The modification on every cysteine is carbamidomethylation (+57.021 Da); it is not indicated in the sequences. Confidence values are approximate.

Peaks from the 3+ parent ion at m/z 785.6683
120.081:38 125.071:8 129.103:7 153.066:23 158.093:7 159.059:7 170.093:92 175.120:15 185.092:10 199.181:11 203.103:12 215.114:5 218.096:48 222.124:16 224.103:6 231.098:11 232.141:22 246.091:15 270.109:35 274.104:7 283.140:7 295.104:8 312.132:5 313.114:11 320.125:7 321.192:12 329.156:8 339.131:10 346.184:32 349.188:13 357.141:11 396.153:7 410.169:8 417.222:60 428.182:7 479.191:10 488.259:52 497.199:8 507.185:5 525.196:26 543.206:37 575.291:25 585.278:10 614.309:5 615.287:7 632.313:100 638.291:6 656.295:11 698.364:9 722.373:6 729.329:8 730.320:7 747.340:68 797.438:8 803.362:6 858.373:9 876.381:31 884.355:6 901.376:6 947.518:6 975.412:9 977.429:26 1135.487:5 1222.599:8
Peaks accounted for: y1 +R (175.120) | y2 +G (232.141) | y3 +N (346.184) | y4 +A (417.222) | y5 +A (488.259) | y6 +S (575.291) | y7 +G (632.313) | y8 +D (747.340) | y9 +E (876.381) | y10 +T (977.429) | b2 +NM (246.091) | b9 (901.376) | y1-17 (158.093) | y2-17 (215.114) | y3-17 (329.156) | y7-17 (615.287) | y8-18 (729.329) | y8-17 (730.320) | y9-18 (858.373) | b9-17 (884.355) | a2 (218.096) | int. TT-18 (185.092) | int. TT (203.103) | int. TE (231.098) | int. PGD (270.109) | int. DSA (274.104) | int. FGD (320.125) | int. PGDS (357.141) | int. PGDSAD (543.206) | immonium F (120.081)
Sequences that fit: {"NMPGDSADLFGDGTTEDGSAANGR": "99%"}
Molecular formula: C93H143N29O41S
Calculated monoisotopic mass: 2353.9717 Da
Precursor error: +4.8 ppm
Cleavages seen: 12 of 23
Source protein: Caytaxin (ATCAY, Q86WG3)
Position in protein: 129-152
Taxon: Homo sapiens
Precursor neutral mass: 2353.983 Da

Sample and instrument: In terms of species, the sample is from Homo sapiens. Proteins were cut into peptides with trypsin. How were the ions fragmented? By HCD.